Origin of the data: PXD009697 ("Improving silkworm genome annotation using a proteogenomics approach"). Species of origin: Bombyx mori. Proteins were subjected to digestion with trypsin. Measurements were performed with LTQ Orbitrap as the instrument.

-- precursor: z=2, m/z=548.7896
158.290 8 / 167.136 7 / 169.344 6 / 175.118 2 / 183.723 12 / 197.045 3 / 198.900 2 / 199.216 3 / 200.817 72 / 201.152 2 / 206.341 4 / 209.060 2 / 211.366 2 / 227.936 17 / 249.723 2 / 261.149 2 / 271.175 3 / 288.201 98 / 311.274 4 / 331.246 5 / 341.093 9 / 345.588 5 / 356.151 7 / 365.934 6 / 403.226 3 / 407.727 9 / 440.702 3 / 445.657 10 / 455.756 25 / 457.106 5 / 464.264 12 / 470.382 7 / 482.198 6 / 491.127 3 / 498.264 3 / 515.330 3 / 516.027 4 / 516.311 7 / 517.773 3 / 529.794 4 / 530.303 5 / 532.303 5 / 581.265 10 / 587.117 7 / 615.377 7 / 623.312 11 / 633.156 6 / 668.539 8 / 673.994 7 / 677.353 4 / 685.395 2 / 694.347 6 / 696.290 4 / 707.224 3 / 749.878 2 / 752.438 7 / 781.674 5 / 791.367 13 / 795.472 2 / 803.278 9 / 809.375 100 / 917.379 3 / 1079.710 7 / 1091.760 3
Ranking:
1. ADGTHVIN(deam)LR (0.99)
Mods: deamidation on N8 | Theoretical neutral mass: 1095.5673 Da | Precursor error: -2.4 ppm | Cleavages seen: 7 of 9 | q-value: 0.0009 | Precursor neutral mass: 1095.565 Da | Stretches of unproven order: A1-D2, G3-T4
Fragment matches: y1 175.12 | y2 288.20 | y3 403.23 | y4 516.31 | y5 615.38 | y6 752.44 | y8++ 455.76 | b5 482.20 | b6 581.27 | b7 694.35 | b8 809.38 | y2-NH3 271.18 | b8-H2O 791.37